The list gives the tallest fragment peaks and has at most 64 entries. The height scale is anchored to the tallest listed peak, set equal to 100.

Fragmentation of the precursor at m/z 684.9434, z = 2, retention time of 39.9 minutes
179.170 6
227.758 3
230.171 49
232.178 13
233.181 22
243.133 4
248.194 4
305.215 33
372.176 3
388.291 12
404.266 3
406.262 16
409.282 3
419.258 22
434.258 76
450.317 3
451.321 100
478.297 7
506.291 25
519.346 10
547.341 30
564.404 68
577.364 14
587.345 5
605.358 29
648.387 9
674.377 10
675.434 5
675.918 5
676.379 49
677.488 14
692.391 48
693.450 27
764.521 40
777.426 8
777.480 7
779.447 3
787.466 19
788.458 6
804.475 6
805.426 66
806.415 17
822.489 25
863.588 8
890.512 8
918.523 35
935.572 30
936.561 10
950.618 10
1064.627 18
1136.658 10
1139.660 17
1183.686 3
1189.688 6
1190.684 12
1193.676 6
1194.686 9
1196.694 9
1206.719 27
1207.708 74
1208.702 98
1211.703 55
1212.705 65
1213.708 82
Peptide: (+304.21)-NSVSLLK(+304.21)
Match probability: 0.45
Other contenders: (+304.21)-NSVSIIK(+304.21) (prob. 0.40)
I/L variants: identical fragment masses.
Observed mass: 1367.872 Da
Assigned peaks under the best match:
- tag ion, 305.215
- b1, 419.258
- y1, 451.321
- a2, 478.297
- b2, 506.291
- y2, 564.404
- a3, 577.364
- b3-H2O, 587.345
- b3, 605.358
- b4-H2O, 674.377
- y3, 677.488
- b4, 692.391
- y4, 764.521
- b5-H2O, 787.466
- y5, 863.588
- y6, 950.618

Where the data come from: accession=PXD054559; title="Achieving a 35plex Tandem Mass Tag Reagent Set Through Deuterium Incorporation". Source organism: Homo sapiens. Conditions of this sample: material: cells. Protease for the digest: trypsin. The method of fragmentation was HCD.